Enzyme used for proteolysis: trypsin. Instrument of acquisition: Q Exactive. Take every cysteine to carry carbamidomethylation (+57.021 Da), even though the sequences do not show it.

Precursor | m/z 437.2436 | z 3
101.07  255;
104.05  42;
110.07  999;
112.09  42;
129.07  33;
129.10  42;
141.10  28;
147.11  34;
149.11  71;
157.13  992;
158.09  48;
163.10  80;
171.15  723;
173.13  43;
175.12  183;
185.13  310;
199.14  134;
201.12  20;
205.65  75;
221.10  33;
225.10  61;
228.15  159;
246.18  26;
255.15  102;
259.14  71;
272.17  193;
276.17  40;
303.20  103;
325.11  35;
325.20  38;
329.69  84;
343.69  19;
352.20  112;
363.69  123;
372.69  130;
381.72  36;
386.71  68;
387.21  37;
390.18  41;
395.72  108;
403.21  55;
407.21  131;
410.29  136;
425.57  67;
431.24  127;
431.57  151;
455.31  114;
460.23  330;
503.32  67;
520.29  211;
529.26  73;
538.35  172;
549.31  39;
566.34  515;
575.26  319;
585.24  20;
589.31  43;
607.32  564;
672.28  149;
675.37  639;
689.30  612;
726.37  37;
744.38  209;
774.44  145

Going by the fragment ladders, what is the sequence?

Precursor: m/z 437.2436; charge: 3+; neutral mass: 1308.709 Da.

The y series is read from the C-terminus and starts from water plus a proton (19.018):
y1 175.12: +156.10 = R
y2 276.17: +101.05 = T
y3 407.21: +131.04 = M
y4 520.29: +113.08 = L/I
y5 607.32: +87.03 = S
y6 744.38: +137.06 = H
Taking the last y ion from MH+ leaves 565.34 = an unread stretch

The b series is read from the N-terminus and starts from a proton (1.007):
b2 228.15: +227.14 = a mass that would fit A + R, or L/I + N, or Q + V
b3 325.20: +97.05 = P
b5 566.34: +241.14 = a mass that would fit L/I + Q

From these steps alone: <gap 227.14>P<gap 241.14>HSLMTR. Read L as L or I.

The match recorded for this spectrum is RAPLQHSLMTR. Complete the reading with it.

227.14: RA, 227.138 by calculation
241.14: LQ, 241.143 by calculation
The whole peptide comes to 1308.708 Da, against 1308.709 measured.

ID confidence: confident, 99%
Peak labels: 175.12: y1 | 276.17: y2 | 407.21: y3 | 520.29: y4 | 607.32: y5 | 744.38: y6 | 372.69: y6(2+) | 228.15: b2 | 325.20: b3 | 163.10: b3(2+) | 566.34: b5 | 352.20: b6(2+) | 395.72: b7(2+) | 158.09: y1-17 | 259.14: y2-17 | 390.18: y3-17 | 589.31: y5-18 | 726.37: y6-18 | 363.69: y6-18(2+) | 549.31: b5-17 | 343.69: b6-17(2+) | 386.71: b7-18(2+) | 387.21: b7-17(2+) | 538.35: a5 | 431.24: prec-18(3+) | 431.57: prec-17(3+) | 173.13: int(SL-28) | 201.12: int(SL) | 225.10: int(HS) | 101.07: imm. Q | 104.05: imm. M | 110.07: imm. H | 112.09: imm. R-17
Another precursor seems to contribute: ALNDGMPR/2 at m/z 437.22, with 185.13: b2 | 272.17: y2 | 403.21: y3 | 460.23: y4 | 575.26: y5 | 689.30: y6